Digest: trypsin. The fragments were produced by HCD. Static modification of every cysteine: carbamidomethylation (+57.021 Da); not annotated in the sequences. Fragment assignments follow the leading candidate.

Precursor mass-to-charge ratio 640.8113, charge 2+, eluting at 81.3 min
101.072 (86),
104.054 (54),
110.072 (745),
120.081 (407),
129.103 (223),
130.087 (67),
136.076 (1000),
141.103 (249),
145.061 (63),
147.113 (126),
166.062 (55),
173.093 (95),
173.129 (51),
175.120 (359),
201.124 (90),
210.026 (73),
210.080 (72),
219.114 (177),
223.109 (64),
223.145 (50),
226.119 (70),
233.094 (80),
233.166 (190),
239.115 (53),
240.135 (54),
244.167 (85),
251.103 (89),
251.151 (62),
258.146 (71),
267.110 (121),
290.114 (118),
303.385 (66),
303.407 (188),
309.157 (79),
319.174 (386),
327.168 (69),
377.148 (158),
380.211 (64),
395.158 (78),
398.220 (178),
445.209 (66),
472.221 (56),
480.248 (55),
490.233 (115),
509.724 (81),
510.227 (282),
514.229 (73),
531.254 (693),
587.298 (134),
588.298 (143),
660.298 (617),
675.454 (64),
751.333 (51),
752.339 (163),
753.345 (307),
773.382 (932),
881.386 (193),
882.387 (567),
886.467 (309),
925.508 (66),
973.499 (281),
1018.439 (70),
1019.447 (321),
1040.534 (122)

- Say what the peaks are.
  {"y1": 175.120, "y3": 319.174, "y5": 531.254, "y6": 660.298, "y7": 773.382, "y8": 886.467, "y9": 973.499, "b2": 145.061, "b4": 395.158, "y5-NH3": 514.229, "b3-H2O": 290.114, "b4-H2O": 377.148, "b5-H2O": 490.233, "int SL-CO": 173.129, "int SL": 201.124, "int SY-CO": 223.109, "int SY-H2O": 233.094, "int SY": 251.103, "imm. Y": 136.076}

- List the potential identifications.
  GSYSLIEPDGSR, 99%

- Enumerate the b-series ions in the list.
  b2 and b4.

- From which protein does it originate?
  Cuticular protein 64Ad (Cpr64Ad, Q9VZF9), residues 174 to 185.

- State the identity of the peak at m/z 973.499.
  That's y9 at m/z 973.499, in other words the last 9 residues (SLIEPDGSR), charge 1+.